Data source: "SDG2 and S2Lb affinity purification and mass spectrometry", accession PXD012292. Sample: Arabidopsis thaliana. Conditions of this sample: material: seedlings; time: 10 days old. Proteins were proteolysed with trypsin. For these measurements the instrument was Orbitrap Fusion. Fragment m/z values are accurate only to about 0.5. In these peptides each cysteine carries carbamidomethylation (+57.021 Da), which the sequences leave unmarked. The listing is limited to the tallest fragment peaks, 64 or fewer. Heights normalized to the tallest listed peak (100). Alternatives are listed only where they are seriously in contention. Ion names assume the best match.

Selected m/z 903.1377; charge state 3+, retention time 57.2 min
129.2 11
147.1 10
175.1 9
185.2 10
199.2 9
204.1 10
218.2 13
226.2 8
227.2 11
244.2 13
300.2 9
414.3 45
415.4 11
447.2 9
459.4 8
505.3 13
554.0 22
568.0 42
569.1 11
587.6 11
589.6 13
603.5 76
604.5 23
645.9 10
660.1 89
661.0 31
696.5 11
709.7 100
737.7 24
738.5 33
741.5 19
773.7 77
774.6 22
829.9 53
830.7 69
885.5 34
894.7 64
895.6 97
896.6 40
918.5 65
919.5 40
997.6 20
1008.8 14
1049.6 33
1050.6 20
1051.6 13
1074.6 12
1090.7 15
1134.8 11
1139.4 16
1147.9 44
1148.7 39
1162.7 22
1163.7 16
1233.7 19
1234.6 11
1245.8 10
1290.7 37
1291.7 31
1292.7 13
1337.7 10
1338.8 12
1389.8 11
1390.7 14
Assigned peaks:
| m/z | ion |
|---|---|
| 129.2 | a1 or y1-H2O |
| 147.1 | y1 |
| 185.2 | b3++ |
| 218.2 | y2 |
| 300.2 | y3-NH3 |
| 414.3 | y4 |
| 415.4 | y4 M+1 |
| 554.0 | b16+++ |
| 568.0 | b10++ |
| 603.5 | b5 or b11++ |
| 645.9 | y12++ |
| 660.1 | b12++ |
| 709.7 | b13++ |
| 773.7 | b15++ |
| 829.9 | b16++ |
| 895.6 | b17++ |
| 918.5 | y8 |
| 919.5 | y8 M+1 |
| 997.6 | b9 |
| 1008.8 | b19++ |
| 1049.6 | y9 |
| 1050.6 | y9 M+1 |
| 1134.8 | y21++ |
| 1147.9 | b21++ |
| 1162.7 | y10 |
| 1163.7 | y10 M+1 |
| 1233.7 | y11 |
| 1234.6 | y11 M+1 |
| 1245.8 | b23++ |
| 1290.7 | y12 |
| 1291.7 | y12 M+1 |
| 1389.8 | y13 |
Potential peptides:
1. RLVAYHEAGHALVGALMPEYDPVAK [0.99]
Monoisotopic mass: 2706.3952 Da
Precursor mass error: -1.4 ppm
Bonds covered: 14 of 24
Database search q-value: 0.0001
Neutral mass: 2706.391 Da
Residues the ladder does not order: R1-V3, Y5-G9, A11-L12, P18-E19, Y20-D21, P22-V23